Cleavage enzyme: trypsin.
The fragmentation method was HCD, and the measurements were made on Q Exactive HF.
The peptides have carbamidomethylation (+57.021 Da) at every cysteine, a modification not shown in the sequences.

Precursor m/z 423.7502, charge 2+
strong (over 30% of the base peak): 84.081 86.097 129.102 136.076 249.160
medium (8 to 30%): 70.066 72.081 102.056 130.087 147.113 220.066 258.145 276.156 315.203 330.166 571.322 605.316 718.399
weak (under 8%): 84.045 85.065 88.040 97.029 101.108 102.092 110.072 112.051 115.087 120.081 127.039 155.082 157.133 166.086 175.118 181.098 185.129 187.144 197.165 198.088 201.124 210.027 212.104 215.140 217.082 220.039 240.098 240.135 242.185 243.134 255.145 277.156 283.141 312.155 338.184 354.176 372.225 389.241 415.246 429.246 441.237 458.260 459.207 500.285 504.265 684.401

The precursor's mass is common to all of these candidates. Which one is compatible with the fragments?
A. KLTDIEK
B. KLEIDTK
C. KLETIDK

KLTDIEK (A). How many b and y ions match? 8 for A, 4 for B and 4 for C.

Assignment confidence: very likely, 90%
Peak annotations:
immonium E-H2O 84.045
immonium K-NH3 84.081
immonium L/I 86.097
immonium D 88.040
a1 101.108
immonium E 102.056
y1-H2O 129.102
y1-NH3 130.087
y1 147.113
b2 242.185
y2-H2O 258.145
y2 276.156
internal LTD-H2O 312.155
internal LTD 330.166
y3 389.241
b4-NH3 441.237
b4 458.260
internal TDIE 459.207
y4 504.265
y5 605.316
y6 718.399